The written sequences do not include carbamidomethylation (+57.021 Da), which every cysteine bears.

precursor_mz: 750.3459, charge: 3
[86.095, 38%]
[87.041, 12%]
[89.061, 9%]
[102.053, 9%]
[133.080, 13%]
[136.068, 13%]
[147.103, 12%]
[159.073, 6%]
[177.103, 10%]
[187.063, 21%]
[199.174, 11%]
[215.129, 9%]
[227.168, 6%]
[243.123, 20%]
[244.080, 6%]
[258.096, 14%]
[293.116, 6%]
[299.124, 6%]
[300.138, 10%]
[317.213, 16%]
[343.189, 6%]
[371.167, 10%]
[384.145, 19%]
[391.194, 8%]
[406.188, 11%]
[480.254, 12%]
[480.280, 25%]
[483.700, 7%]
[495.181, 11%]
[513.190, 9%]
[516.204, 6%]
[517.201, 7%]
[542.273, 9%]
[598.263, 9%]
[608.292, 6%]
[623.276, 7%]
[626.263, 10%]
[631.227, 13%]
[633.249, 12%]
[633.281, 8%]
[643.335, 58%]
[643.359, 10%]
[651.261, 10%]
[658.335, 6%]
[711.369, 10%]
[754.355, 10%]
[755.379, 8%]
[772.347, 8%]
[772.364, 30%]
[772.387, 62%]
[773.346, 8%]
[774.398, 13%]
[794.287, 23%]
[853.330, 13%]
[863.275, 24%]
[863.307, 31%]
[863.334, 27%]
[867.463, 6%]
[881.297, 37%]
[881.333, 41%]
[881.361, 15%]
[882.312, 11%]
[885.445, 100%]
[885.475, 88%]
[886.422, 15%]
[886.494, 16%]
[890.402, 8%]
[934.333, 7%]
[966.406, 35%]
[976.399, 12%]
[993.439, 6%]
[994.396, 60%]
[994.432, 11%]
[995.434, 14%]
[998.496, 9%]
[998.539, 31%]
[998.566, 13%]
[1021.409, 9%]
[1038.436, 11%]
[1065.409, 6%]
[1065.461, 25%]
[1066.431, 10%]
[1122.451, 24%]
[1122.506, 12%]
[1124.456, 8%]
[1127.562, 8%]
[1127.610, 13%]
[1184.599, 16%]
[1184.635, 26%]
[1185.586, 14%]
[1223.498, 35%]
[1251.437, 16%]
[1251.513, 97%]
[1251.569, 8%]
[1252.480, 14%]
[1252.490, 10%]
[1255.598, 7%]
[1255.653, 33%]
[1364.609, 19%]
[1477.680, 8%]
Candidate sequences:
1. DDERDYSIAGEILEYYGIK	99%
Modifications: none
Elemental formula: C100H149N23O36
Monoisotopic mass: 2248.0536 Da
Mass error: -16.7 ppm
Backbone bonds with an ion: 14 of 18
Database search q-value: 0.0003
Source protein: GTP cyclohydrolase-2 (ribA, A0A086RTH6)
Neutral mass: 2248.016 Da
What each peak is: 86.095 imm L/I, 102.053 imm E, 293.116 internal EY, 317.213 y(3), 480.280 y(4), 516.204 b(4), 626.263 b(11)^2+, 631.227 b(5), 643.335 y(5), 772.387 y(6), 794.287 b(6), 853.330 a(7), 863.307 b(7)-H2O, 867.463 y(7)-H2O, 881.333 b(7), 885.475 y(7), 976.399 b(8)-H2O, 994.396 b(8), 995.434 b(17)^2+, 998.566 y(8), 1065.461 b(9), 1122.451 b(10), 1127.610 y(9), 1184.635 y(10), 1251.513 b(11), 1255.653 y(11), 1364.609 b(12), 1477.680 b(13)

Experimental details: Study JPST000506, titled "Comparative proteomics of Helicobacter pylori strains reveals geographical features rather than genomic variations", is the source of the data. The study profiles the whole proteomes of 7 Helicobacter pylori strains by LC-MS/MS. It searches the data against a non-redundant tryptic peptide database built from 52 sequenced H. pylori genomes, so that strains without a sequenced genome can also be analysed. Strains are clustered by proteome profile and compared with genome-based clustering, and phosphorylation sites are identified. Sample conditions: organism: Helicobacter pylori. The protease here was trypsin.